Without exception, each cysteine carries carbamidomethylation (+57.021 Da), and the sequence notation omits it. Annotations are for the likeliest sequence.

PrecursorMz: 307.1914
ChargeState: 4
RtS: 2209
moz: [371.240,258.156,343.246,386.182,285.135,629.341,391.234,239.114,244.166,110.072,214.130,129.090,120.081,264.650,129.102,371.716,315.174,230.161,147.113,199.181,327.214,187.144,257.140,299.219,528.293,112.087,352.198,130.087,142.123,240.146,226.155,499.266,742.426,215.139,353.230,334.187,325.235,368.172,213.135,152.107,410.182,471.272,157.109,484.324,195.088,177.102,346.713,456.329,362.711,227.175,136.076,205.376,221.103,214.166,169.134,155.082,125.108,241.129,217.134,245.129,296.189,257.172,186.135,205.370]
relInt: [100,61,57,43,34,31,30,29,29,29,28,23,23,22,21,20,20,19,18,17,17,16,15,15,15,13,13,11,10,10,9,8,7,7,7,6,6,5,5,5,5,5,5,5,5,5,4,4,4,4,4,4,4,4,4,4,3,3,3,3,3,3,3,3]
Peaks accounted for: 110.072 (immonium H), 112.087 (immonium R-NH3), 120.081 (immonium F), 129.102 (y1-H2O), 130.087 (y1-NH3), 147.113 (y1), 187.144 (TL-CO internal), 199.181 (LI-CO internal), 215.139 (TL internal), 217.134 (FP-CO internal), 221.103 (TH-H2O internal), 226.155 (y2-H2O), 227.175 (LI internal), 230.161 (a2), 239.114 (TH internal), 240.146 (b2-H2O), 241.129 (b2-NH3), 244.166 (y2), 245.129 (FP internal), 257.140 (HF-CO internal), 258.156 (b2), 264.650 (y4^2+), 285.135 (HF internal), 315.174 (y5^2+), 334.187 (LTH-H2O internal), 343.246 (a3), 352.198 (LTH internal), 353.230 (b3-H2O), 362.711 (y6-H2O^2+), 368.172 (THF-H2O internal), 371.240 (b3), 371.716 (y6^2+), 386.182 (THF internal), 391.234 (y3), 456.329 (a4), 484.324 (b4), 499.266 (LTHF internal), 528.293 (y4), 629.341 (y5), 742.426 (y6)
Possible sequences:
* RTLILTHFPK - firm, 99%
PTMs: none
Precursor error: +1.8 ppm
Bond coverage: 8 of 9
Neutral mass: 1224.736 Da
Stretches of unproven order: R1-T2

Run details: organism=Homo sapiens. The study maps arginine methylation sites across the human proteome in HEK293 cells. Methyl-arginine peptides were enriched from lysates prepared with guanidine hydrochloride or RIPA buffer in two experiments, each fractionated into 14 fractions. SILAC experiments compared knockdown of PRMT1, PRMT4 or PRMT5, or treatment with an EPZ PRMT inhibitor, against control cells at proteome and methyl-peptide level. Conditions of this sample: strain: HEK293; material: cells; method: SILAC labelling; fraction: 14. The proteins underwent trypsin digestion. The spectra were recorded with HCD fragmentation.